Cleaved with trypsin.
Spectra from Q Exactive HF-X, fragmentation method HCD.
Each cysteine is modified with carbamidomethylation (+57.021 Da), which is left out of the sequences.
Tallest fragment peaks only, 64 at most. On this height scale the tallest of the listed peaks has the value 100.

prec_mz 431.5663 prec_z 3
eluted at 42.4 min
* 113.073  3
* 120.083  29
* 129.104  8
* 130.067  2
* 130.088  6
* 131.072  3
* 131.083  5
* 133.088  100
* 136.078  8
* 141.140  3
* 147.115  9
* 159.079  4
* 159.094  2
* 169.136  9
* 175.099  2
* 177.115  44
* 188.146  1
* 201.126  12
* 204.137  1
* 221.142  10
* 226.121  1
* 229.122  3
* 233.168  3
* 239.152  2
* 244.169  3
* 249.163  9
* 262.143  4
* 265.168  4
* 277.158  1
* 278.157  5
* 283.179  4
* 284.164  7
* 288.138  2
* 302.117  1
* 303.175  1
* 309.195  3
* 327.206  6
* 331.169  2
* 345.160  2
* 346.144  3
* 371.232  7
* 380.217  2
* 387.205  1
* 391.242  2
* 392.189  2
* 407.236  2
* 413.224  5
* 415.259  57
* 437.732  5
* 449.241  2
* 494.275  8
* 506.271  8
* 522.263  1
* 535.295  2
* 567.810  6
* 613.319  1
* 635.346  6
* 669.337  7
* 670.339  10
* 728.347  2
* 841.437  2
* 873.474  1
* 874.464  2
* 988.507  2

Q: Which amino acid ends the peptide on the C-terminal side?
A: Lysine [K].

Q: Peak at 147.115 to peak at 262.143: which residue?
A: Gap 115.028: aspartate (D), residue mass 115.027.

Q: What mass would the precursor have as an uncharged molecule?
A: 1291.677 Da, from (m/z − 1.00728) × 3.

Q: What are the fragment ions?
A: {"F immonium": 120.083, "y1-H2O": 129.104, "y1-NH3": 130.088, "a2": 131.083, "y1": 147.115, "b2": 159.079, "y2": 262.143, "a3": 278.157, "b3-H2O": 288.138, "y6++": 380.217, "y7++": 437.732, "y8++": 494.275, "y4": 506.271, "y9++": 567.810, "y7": 874.464}

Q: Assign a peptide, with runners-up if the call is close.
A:
1. GTFLDRPMIDK (prob. 0.99)